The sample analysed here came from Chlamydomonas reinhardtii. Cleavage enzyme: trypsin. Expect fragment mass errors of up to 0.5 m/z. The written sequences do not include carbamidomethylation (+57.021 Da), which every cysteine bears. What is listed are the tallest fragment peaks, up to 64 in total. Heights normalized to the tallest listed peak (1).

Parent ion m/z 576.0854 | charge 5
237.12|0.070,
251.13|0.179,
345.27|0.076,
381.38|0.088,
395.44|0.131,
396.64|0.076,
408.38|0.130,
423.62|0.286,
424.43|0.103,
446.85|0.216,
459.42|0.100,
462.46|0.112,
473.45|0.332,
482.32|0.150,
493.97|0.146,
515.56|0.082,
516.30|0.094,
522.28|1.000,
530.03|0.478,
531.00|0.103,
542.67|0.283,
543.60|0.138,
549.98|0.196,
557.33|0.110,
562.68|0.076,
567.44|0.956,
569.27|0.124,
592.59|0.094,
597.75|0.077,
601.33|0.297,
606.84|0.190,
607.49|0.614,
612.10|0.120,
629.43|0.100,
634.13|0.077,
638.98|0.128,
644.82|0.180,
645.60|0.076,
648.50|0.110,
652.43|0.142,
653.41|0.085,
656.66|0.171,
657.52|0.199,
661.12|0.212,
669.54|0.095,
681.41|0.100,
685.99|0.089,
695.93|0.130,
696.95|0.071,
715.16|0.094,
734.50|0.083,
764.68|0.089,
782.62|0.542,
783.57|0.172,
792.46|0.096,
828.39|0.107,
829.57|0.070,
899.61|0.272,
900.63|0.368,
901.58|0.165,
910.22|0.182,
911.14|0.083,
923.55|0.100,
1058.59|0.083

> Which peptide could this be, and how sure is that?
HVMNLGHGVLPGTPEDHVGHYFHVAR
Confidence in the match: 0.99

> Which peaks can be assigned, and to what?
{"y3": 345.27, "y5": 629.43, "y6": 792.46, "y8(2+)": 493.97, "y10(2+)": 612.10, "y11(2+)": 669.54, "y13(2+)": 782.62, "y13(3+)": 522.28, "y16(2+)": 910.22, "b2": 237.12, "b6": 652.43, "b7(2+)": 395.44, "b9(2+)": 473.45, "b10": 1058.59, "b10(2+)": 530.03, "b13(2+)": 657.52, "y4 or b4": 482.32, "b8-H2O or b16(2+)": 828.39}

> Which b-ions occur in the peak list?
b2, b6, b7, b9, b10 and b13.

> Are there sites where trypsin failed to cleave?
Count: 0.

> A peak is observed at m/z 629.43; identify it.
mz=629.43; ion=y5; description=the last 5 residues (FHVAR), charge 1+

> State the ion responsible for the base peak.
The peak at m/z 522.28 comes from y13(3+), that is, the last 13 residues (PEDHVGHYFHVAR), charge 3+.